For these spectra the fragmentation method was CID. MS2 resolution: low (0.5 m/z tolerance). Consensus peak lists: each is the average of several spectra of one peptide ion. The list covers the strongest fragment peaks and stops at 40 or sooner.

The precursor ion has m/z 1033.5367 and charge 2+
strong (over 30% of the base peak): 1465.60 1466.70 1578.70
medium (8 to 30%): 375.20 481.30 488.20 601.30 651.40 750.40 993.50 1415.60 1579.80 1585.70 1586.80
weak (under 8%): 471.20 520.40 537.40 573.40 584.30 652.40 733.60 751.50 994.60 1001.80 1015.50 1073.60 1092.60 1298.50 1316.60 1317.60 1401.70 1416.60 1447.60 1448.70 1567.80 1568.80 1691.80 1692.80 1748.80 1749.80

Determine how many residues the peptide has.
Length: 19 residues.

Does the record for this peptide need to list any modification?
Yes, specifically oxidation on M2 and oxidation on M8.

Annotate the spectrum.
y4 at 481.30, y6 +GI at 651.40, y7 +V at 750.40, y10 +GSV at 993.50, y11 +V at 1092.60, y14 +PEM(ox) at 1465.60, y15 +L at 1578.70, y16 +I at 1691.80, b3 +NM(ox)I at 375.20, b4 +I at 488.20, b5 +L at 601.30, b9 at 1073.60, b12 +GSV at 1316.60, b13 +V at 1415.60, b15 +GI at 1585.70, b16 +Y at 1748.80, y14-H2O at 1447.60, y14-NH3 at 1448.70, b4-NH3 at 471.20, b5-NH3 at 584.30, b12-H2O at 1298.50, b15-H2O at 1567.80, b15-NH3 at 1568.80, a5 at 573.40, y6 isotope at 652.40, y7 isotope at 751.50, y10 isotope at 994.60, b12 isotope at 1317.60, b13 isotope at 1416.60, y14 isotope at 1466.70, y15 isotope at 1579.80, b15 isotope at 1586.80, y16 isotope at 1692.80, b16 isotope at 1749.80

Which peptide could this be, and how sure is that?
NM(ox)IILPEM(ox)VGSVVGIYNGK
Probability: 0.99

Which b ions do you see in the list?
b3, b4, b5, b9, b12, b13, b15 and b16.

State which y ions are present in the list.
y4, y6, y7, y10, y11, y14, y15 and y16.

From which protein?
Small ribosomal subunit protein uS19A (rps1501, O94715), residues 90 to 108 (shared; other genes: 1).